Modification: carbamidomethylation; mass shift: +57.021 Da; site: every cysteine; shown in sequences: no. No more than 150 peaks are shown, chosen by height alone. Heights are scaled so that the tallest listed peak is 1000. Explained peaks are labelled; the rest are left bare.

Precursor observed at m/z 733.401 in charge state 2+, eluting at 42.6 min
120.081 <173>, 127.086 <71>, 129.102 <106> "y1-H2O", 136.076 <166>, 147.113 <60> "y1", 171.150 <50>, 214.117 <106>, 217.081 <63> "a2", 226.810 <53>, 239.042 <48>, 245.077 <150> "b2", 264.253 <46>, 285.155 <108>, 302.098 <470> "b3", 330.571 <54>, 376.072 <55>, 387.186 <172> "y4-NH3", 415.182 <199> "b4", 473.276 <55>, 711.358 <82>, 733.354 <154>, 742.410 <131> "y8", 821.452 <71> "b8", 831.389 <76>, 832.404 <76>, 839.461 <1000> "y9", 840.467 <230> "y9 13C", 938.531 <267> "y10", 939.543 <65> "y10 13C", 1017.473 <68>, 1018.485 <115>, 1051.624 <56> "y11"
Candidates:
1) DEGLIVPPALGAEGK [confident, 99%]
Modifications: none
Molecular formula: C65H108N16O22
Calculated mass: 1464.7824 Da
Explained intensity: 66%
Bond coverage: 8 of 14
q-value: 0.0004
From protein: Desiccation-related protein PCC13-62 (OLEA9_A063786, A0A8S0QVT6)
Taxon: Olea europaea
Precursor neutral mass: 1464.787 Da

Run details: Source species: Olea europaea subsp. europaea. Conditions of this sample: strain: cultivar Galega vulgar, embryogenic line; material: conditioned culture medium (secretome). Digestion protease: trypsin. Recorded on Orbitrap Exploris 240.